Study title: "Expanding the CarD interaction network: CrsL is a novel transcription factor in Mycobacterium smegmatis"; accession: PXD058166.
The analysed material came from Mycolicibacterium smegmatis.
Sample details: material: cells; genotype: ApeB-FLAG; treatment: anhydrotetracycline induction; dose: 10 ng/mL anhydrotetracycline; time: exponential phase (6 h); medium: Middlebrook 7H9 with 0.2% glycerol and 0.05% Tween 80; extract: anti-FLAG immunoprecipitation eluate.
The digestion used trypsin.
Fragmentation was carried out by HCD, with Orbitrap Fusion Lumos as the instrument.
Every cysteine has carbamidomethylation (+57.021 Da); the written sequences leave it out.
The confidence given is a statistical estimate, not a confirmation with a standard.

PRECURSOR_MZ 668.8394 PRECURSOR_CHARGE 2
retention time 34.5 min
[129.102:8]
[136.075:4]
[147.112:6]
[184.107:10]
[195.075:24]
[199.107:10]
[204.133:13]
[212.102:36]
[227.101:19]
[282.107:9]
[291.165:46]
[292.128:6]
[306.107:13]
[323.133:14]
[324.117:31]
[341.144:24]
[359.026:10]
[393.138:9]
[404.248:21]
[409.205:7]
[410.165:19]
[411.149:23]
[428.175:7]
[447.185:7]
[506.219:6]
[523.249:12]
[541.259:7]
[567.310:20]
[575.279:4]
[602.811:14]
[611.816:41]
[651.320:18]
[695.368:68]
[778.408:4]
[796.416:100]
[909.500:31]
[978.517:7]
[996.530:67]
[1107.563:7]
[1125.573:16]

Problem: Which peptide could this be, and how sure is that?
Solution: NPESLTGAYLSGK
Chance of being right: 0.99

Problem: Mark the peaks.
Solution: 147.112 = y1, 204.133 = y2, 291.165 = y3, 404.248 = y4, 567.310 = y5, 695.368 = y7, 796.416 = y8, 909.500 = y9, 996.530 = y10, 1125.573 = y11, 611.816 = y12++, 212.102 = b2, 341.144 = b3, 428.175 = b4, 541.259 = b5, 129.102 = y1-H2O, 778.408 = y8-H2O, 978.517 = y10-H2O, 1107.563 = y11-H2O, 602.811 = y12-H2O++, 195.075 = b2-NH3, 323.133 = b3-H2O, 324.117 = b3-NH3, 410.165 = b4-H2O, 411.149 = b4-NH3, 523.249 = b5-H2O, 184.107 = a2, 199.107 = internal-PE-CO, 227.101 = internal-PE, 292.128 = internal-GAY, 136.075 = immonium Y

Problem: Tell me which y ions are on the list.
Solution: y1, y2, y3, y4, y5, y7, y8, y9, y10, y11 and y12.

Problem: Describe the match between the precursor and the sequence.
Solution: The error is -2.1 ppm relative to the theoretical m/z of 668.8408.

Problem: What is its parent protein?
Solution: UvrABC system protein A (uvrA, A0QYW4), residues 594 to 606.

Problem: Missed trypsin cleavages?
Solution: None.